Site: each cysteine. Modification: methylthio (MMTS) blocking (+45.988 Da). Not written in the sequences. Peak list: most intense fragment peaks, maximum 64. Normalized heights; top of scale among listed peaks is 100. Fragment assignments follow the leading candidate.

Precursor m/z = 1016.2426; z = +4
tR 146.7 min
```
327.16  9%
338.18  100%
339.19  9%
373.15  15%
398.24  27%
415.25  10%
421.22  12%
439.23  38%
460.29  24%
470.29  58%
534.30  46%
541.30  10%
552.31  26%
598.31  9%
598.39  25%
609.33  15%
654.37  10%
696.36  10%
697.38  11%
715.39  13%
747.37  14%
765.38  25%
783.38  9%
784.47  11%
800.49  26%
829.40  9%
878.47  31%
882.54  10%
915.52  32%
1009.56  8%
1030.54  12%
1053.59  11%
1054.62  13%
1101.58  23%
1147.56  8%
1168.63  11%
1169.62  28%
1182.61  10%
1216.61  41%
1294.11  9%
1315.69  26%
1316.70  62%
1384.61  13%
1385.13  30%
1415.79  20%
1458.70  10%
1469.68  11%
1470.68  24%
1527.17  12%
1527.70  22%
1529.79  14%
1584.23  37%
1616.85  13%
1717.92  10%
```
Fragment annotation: 460.29 y4, 800.49 y7 +NLI, 915.52 y8 +D, 1030.54 y9 +D, 1101.58 y10 +A, 1216.61 y11 +D, 1147.56 y20^2, 765.38 y20^3, 1384.61 y24^2, 1469.68 y26^2 +GL, 1527.17 y27^2 +D, 338.18 b3 +SHI, 439.23 b4 +T, 552.31 b5 +L, 609.33 b6 +G, 696.36 b7 +S, 783.38 b8 +S, 1009.56 b10 +IL, 421.22 b4-H2O, 534.30 b5-H2O, 878.47 b9-H2O, 1294.11 b24-NH3^2
Ranked matches:
1. SHITLGSSILDGLDDEDDEHNQVLNKDADDNLITAIR, probability 90%
Chemical formula: C169H273N49O67 | Error: -1.2 ppm | Source protein: Protein OPY2 (OPY2, Q06810) | Organism: Saccharomyces cerevisiae | Precursor neutral mass: 4060.941 Da | Order not fixed by the main ion series: S1-I3, G12-L13, D14-D17, D18-K26, N31-I33, T34-R37

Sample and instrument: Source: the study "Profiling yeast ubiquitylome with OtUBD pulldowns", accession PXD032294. The sample comes from Saccharomyces cerevisiae. Experimental condition: material: whole cell lysate, affinity pulldown eluate; medium: YPD; time: mid-exponential phase. The peptides result from digestion with trypsin. Instrument: Q Exactive.